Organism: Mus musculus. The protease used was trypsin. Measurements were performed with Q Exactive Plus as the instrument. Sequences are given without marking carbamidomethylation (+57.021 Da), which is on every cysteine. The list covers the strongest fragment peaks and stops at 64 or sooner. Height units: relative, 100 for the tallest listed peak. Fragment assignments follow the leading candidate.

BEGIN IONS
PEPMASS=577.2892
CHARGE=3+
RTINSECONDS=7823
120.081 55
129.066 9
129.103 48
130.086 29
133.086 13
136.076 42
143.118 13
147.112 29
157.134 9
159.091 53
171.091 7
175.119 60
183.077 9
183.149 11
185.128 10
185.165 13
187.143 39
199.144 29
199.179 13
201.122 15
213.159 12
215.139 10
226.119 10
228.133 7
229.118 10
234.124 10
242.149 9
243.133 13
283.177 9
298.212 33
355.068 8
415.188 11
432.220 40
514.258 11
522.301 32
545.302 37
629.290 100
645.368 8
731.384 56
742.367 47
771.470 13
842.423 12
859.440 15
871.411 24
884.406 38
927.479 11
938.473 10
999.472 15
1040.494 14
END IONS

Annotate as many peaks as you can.
imm W = 159.091, y1 = 175.119, internal LD-CO = 201.122, internal EL-CO = 215.139, internal LD = 229.118, internal IQ = 242.149, internal EL = 243.133, y3-NH3 = 415.188, y3 = 432.220, b4 = 514.258, y4 = 545.302, b5 = 629.290, y5 = 731.384, b6 = 742.367, y6-NH3 = 842.423, y6 = 859.440, b7 = 871.411, b8 = 999.472

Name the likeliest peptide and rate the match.
RELDDLEQWIQER (prob. 99%)